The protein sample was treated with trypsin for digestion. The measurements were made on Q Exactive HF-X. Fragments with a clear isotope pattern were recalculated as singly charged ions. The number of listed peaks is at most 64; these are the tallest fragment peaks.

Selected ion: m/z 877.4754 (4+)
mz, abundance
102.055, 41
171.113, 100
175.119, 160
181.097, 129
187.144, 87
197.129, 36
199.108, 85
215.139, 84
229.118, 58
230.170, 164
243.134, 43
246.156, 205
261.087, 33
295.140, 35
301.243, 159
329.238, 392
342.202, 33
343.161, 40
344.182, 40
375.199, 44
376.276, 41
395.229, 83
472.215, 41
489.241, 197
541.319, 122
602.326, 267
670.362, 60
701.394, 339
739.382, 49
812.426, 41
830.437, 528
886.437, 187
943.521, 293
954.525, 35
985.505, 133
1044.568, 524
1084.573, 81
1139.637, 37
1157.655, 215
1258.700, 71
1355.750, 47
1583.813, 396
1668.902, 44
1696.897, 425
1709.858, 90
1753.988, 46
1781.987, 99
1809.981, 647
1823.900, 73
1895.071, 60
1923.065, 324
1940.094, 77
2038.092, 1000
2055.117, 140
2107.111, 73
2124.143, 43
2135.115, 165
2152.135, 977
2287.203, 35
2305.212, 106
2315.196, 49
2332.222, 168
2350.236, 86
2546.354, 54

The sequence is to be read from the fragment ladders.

At charge 4+, a precursor m/z of 877.4754 gives a neutral mass of 3505.872 Da.

y ions in order from the C-terminus, measured from water plus a proton (19.018):
y1 175.119: +156.101 = R
y2 246.156: +71.037 = A
y3 375.199: +129.043 = E
y4 489.241: +114.042 = N
y5 602.326: +113.085 = L/I
y6 701.394: +99.068 = V
y7 830.437: +129.043 = E
y8 943.521: +113.084 = L/I
y9 1044.568: +101.047 = T
y10 1157.655: +113.087 = L/I
y11 1258.700: +101.045 = T
y12 1355.750: +97.050 = P
Delta mass, final y ion to intact peptide (MH+): 2151.13 = a stretch of undetermined residues

b-ion series, N-terminus onward, starting at 1.007 (a proton):
b1 329.238: +328.231 = V with the terminal +229.16
b3 541.319: +212.081 = a gap that may be D + P (this step gives no order)
b4 670.362: +129.043 = E
b6 886.437: +216.075 = a gap that may be D + T, or E + S (this step gives no order)
b7 985.505: +99.068 = V
b8 1084.573: +99.068 = V
b? 1583.813: +499.240 = a stretch of undetermined residues
b? 1696.897: +113.084 = L/I
b? 1809.981: +113.084 = L/I
b? 1923.065: +113.084 = L/I
b? 2038.092: +115.027 = D
b? 2152.135: +114.043 = N
b? 2350.236: +198.101 = a gap that may be P + T (this step gives no order)

Partial sequence: [TMT6plex]-V[gap 212.081]E[gap 216.075]VV[gap 499.240]LLLDNPTLTLEVLNEAR. Read L as L or I.

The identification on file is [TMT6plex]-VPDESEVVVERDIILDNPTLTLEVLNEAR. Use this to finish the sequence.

212.081 = PD (calculated 212.080)
216.075 = SE (calculated 216.075)
499.240 = VERD (calculated 499.239)
The peptide's calculated mass is 3505.872 Da.

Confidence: 0.99
Peak identities:
ion	m/z
Imm-E	102.055
internal PT-CO	171.113
y1+	175.119
internal PT-H2O	181.097
internal TL-CO	187.144
internal TL-H2O	197.129
internal PT	199.108
internal TL	215.139
internal EV	229.118
tag ion	230.170
internal LE	243.134
y2+	246.156
a1+	301.243
b1+	329.238
internal DII	342.202
internal LDN	343.161
internal TLE	344.182
y3+	375.199
y4-NH3+	472.215
y4+	489.241
b3+	541.319
y5+	602.326
b4+	670.362
y6+	701.394
b5-H2O+	739.382
y7-H2O+	812.426
y7+	830.437
b6+	886.437
y8+	943.521
b7+	985.505
y9+	1044.568
b8+	1084.573
y10-H2O+	1139.637
y10+	1157.655
y11+	1258.700
y12+	1355.750
b12+	1583.813
a13+	1668.902
b13+	1696.897
a14+	1781.987
b14+	1809.981
a15+	1895.071
b15+	1923.065
b16+	2038.092
a17+	2124.143
b17-NH3+	2135.115
b17+	2152.135
b19-H2O+	2332.222
b19+	2350.236
b21-H2O+	2546.354